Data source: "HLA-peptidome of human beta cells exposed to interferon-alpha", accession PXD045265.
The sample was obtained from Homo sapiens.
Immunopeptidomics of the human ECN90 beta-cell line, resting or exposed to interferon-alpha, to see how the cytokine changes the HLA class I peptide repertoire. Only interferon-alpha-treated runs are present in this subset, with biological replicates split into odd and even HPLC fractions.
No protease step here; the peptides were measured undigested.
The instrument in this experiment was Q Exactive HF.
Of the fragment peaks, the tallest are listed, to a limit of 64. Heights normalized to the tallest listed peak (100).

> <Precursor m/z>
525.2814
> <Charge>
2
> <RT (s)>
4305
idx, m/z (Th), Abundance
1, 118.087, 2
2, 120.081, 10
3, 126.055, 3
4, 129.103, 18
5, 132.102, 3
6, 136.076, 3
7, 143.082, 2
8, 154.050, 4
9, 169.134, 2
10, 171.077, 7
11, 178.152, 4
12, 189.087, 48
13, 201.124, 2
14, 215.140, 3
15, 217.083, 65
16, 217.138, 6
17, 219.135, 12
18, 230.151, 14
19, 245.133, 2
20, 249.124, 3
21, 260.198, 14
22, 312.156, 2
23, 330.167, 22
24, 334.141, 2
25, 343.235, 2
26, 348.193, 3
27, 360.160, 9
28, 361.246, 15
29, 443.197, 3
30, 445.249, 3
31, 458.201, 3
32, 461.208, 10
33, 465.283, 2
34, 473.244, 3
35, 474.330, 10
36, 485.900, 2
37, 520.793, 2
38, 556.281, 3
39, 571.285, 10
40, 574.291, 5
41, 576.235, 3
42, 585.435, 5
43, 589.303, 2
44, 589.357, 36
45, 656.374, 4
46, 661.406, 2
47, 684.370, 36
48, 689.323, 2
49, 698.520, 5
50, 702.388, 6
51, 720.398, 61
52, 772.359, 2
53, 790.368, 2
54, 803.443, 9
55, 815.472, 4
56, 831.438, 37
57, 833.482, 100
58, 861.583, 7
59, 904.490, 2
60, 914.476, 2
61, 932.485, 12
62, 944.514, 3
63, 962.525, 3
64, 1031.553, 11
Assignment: SELMDITKL [confident, 99%]
Modifications: none
Chemical formula: C45H80N10O16S
Monoisotopic mass: 1048.5474 Da
Mass error: +0.8 ppm
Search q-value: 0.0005
From protein: Nuclear pore complex protein Nup155 (NUP155, O75694)
Protein positions: 1180-1188
Organism: Homo sapiens
Order not shown by the fragments: none
Peak annotations: 833.482: y7 | 217.083: b2 | 720.398: y6 | 189.087: a2 | 589.357: y5 | 330.167: b3 | 361.246: y3 | 260.198: y2 | 230.151: int(TK) | 474.330: y4 | 461.208: b4 | 360.160: int(LMD) | 702.388: y6-H2O | 217.138: int(LM-CO) | 815.472: y7-H2O | 962.525: y8 | 443.197: b4-H2O | 132.102: y1 | 473.244: int(LMDI) | 576.235: b5 | 944.514: y8-H2O | 215.140: int(IT) | 245.133: int(LM) | 312.156: b3-H2O | 343.235: y3-H2O | 790.368: b7 | 689.323: b6 | 772.359: b7-H2O